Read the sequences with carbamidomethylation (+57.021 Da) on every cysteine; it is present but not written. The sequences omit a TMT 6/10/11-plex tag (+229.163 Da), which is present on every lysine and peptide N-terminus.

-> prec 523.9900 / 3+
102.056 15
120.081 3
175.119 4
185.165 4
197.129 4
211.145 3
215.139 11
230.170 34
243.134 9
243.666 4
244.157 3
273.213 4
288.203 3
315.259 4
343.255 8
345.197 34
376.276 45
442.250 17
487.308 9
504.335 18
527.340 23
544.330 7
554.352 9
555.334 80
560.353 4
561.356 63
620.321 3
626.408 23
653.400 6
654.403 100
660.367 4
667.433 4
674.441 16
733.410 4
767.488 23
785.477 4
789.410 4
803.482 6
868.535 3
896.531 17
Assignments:
y1 +K	376.276
y2 +Q	504.335
y3 +G	561.356
y4 +L	674.441
y5 +E	803.482
b1 +D	345.197
b2 +P	442.250
b3 +L	555.334
b4 +V	654.403
b5 +I	767.488
b6 +E	896.531
y2-NH3	487.308
y2-NH3^2	244.157
y3-NH3	544.330
y5-H2O	785.477
a3	527.340
a4	626.408
a6	868.535
PL internal	211.145
IE-CO internal	215.139
IE internal	243.134
imm. E	102.056
intact tag	230.170
Possible sequences:
1. DPLVIELGQK: probable, 90%
Modified residues: only the fixed ones
Calculated mass: 1568.9543 Da
Mass error: -3.9 ppm
Share of listed intensity explained: 88%
Bonds covered: 9 of 9
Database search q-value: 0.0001
From protein: Peptidyl-prolyl cis-trans isomerase FKBP11 (Fkbp11, Q9D1M7)
Neutral mass: 1568.948 Da
Stretches of unproven order: none

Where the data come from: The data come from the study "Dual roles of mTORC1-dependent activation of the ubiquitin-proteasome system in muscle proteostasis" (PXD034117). The origin of the sample is Mus musculus. Sample conditions: material: skeletal muscle. Cleaved with trypsin. The mass spectrometer was Q Exactive HF.